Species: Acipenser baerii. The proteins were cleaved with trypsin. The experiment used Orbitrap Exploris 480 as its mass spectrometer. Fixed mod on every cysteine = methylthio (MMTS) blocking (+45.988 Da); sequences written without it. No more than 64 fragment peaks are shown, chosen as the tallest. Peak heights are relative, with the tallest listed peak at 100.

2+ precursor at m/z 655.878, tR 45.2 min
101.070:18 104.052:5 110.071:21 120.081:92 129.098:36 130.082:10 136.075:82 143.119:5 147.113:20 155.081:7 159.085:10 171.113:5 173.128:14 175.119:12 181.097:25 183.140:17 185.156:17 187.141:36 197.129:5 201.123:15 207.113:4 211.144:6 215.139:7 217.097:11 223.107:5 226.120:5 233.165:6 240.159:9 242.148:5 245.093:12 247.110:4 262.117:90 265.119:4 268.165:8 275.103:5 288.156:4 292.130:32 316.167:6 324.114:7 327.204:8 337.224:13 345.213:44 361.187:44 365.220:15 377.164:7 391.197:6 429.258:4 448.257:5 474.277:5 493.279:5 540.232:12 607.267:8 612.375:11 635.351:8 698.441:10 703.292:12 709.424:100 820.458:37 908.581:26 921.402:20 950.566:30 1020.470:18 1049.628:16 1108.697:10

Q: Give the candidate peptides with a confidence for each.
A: FNVIQPGPIPTK
Posterior probability: 99%

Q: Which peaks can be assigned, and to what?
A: 101.070 is immonium Q | 120.081 is immonium F | 147.113 is y1 | 155.081 is int(PG) | 211.144 is int(PI) | 226.120 is int(QP) | 242.148 is int(IQ) | 245.093 is b2-17 | 262.117 is b2 | 268.165 is int(GPI) | 327.204 is y3-18 | 345.213 is y3 | 361.187 is b3 | 365.220 is int(PGPI) | 612.375 is y6 | 709.424 is y7 | 820.458 is y8-17 | 950.566 is y9 | 1049.628 is y10

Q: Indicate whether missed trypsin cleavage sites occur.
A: Missed sites: 0.

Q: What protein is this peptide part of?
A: 2,4-dienoyl-CoA reductase, mitochondrial (EOD39_2623, A0A444TZN2, Acipenser ruthenus), residues 81 to 92 (other genes whose proteins hold it: 1).

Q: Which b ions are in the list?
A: b2 and b3.